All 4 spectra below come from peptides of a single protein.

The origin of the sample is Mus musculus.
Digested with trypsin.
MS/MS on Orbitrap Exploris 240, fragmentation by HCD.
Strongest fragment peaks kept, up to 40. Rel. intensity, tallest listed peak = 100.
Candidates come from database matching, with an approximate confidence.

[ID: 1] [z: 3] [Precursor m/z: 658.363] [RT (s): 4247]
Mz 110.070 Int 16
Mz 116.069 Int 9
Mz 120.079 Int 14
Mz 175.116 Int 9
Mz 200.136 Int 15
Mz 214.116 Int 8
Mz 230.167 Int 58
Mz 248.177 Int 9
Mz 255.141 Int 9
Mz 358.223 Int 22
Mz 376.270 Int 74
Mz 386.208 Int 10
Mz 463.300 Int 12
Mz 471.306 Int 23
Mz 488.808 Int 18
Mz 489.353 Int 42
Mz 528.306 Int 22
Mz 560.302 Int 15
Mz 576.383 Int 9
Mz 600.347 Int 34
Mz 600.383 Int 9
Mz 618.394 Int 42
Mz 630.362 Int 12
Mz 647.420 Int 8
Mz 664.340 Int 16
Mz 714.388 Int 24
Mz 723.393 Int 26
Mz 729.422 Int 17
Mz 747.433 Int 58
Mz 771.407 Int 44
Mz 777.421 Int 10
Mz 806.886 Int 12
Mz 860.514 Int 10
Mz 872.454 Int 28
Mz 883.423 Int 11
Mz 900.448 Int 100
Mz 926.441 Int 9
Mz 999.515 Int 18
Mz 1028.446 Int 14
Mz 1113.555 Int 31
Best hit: (tmt)-QLENGEVNIEELK(tmt), probability 0.99
Peak annotations:
376.270 y1 +K(tmt)
489.353 y2 +L
618.394 y3 +E
747.433 y4 +E
860.514 y5 +I
358.223 b1 +(tmt)-Q
471.306 b2 +L
600.347 b3 +E
714.388 b4 +N
771.407 b5 +G
900.448 b6 +E
999.515 b7 +V
1113.555 b8 +N
600.383 y3-H2O
729.422 y4-H2O
528.306 y7-H2O²⁺
883.423 b6-NH3
872.454 a6
214.116 internal VN
230.167 tag ion

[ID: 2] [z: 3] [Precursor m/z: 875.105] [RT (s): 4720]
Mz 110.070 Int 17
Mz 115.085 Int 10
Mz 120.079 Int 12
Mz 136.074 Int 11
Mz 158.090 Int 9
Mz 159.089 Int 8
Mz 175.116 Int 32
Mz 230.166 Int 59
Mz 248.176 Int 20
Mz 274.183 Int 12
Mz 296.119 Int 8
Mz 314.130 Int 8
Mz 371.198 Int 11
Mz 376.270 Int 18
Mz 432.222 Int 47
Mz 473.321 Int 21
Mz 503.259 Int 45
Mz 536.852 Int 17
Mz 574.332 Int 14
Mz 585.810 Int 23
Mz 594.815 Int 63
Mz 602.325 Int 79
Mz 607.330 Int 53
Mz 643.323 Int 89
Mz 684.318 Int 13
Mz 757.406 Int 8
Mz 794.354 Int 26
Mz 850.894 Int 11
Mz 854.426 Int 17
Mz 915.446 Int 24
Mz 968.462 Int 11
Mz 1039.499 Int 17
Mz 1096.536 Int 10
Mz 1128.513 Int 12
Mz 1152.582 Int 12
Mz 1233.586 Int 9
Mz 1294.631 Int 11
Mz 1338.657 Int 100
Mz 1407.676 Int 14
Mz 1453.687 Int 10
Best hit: (tmt)-SDAVPSEVRDWLASTFTQQTR, probability 0.99
Peak annotations:
175.116 y1 +R
968.462 y8
1039.499 y9 +A
1152.582 y10 +L
1338.657 y11 +W
1453.687 y12 +D
1096.536 y19²⁺
432.222 b2 +(tmt)-SD
503.259 b3 +A
602.325 b4 +V
915.446 b7 +PSE
585.810 b9²⁺ +VR
643.323 b10²⁺ +D
158.090 y1-NH3
574.332 a4
296.119 internal PSE-H2O
314.130 internal PSE
371.198 internal VRD
684.318 internal PSEVRD
120.079 immonium F
159.089 immonium W
230.166 tag ion

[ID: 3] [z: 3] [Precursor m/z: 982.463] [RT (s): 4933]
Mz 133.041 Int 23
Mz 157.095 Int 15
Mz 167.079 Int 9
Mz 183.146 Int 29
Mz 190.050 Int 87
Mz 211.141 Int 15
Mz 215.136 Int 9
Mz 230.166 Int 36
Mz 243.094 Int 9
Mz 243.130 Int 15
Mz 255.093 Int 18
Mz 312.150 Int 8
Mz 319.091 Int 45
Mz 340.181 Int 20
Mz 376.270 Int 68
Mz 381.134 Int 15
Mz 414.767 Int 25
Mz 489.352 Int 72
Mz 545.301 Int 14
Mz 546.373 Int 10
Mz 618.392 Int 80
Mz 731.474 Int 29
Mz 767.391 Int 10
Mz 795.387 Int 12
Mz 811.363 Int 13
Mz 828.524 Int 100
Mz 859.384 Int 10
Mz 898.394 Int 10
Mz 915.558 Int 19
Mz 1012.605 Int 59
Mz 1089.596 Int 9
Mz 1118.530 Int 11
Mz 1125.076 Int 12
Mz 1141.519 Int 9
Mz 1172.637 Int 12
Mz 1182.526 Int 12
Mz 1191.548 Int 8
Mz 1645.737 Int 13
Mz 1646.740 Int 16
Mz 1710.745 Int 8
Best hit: (ac)-M(ox)ELSPRSPPEM(ox)LESDC(cam)PSPLELK(tmt), probability 0.99
Peak annotations:
376.270 y1 +K(tmt)
489.352 y2 +L
618.392 y3 +E
731.474 y4 +L
828.524 y5 +P
414.767 y5²⁺
915.558 y6 +S
1012.605 y7 +P
1172.637 y8 +C(cam)
190.050 b1 +(ac)-M(ox)
319.091 b2 +E
859.384 b7
1182.526 b10 +PPE
255.093 b2-CH4SO
795.387 b7-CH4SO
1118.530 b10-CH4SO
183.146 internal PL-CO
211.141 internal PL
215.136 internal EL-CO
243.130 internal EL
340.181 internal PLE
133.041 immonium C(cam)
230.166 tag ion

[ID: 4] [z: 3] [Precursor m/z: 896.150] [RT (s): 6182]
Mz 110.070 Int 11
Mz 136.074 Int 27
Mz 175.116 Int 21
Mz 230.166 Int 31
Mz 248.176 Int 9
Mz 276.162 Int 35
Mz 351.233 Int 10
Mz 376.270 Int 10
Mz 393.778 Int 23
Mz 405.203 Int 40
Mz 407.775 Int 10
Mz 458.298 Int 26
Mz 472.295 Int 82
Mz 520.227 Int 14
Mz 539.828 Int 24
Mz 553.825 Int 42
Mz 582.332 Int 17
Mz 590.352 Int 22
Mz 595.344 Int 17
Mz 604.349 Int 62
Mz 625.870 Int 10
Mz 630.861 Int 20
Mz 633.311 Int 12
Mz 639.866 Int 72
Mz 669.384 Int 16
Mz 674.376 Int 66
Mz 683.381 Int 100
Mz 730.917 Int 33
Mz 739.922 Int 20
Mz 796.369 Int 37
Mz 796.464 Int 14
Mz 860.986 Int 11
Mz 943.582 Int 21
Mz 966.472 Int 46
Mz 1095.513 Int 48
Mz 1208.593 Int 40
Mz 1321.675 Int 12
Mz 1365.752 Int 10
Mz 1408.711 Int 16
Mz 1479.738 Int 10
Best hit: (tmt)-K(tmt)NLEYTASLLEAVYIDETR, probability 0.99
Peak annotations:
175.116 y1 +R
276.162 y2 +T
405.203 y3 +E
520.227 y4 +D
633.311 y5 +I
796.369 y6 +Y
966.472 y8 +AV
1095.513 y9 +E
1208.593 y10 +L
1321.675 y11 +L
1408.711 y12 +S
1479.738 y13 +A
351.233 b2²⁺ +(tmt)-K(tmt)N
407.775 b3²⁺ +L
943.582 b4 +E
472.295 b4²⁺
553.825 b5²⁺ +Y
604.349 b6²⁺ +T
639.866 b7²⁺ +A
1365.752 b8 +S
683.381 b8²⁺
739.922 b9²⁺ +L
796.464 b10²⁺ +L
860.986 b11²⁺ +E
595.344 b6-H2O²⁺
630.861 b7-H2O²⁺
674.376 b8-H2O²⁺
730.917 b9-H2O²⁺
136.074 immonium Y
230.166 tag ion

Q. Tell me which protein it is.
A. Dual specificity calcium/calmodulin-dependent 3',5'-cyclic nucleotide phosphodiesterase 1B (Pde1b, Q01065).

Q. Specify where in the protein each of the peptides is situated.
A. MELSPRSPPEMLESDCPSPLELK (1-23), QLENGEVNIEELK (44-56), KNLEYTASLLEAVYIDETR (57-75), SDAVPSEVRDWLASTFTQQTR (89-109).

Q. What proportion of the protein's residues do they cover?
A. They cover 76 of 535 residues (14%).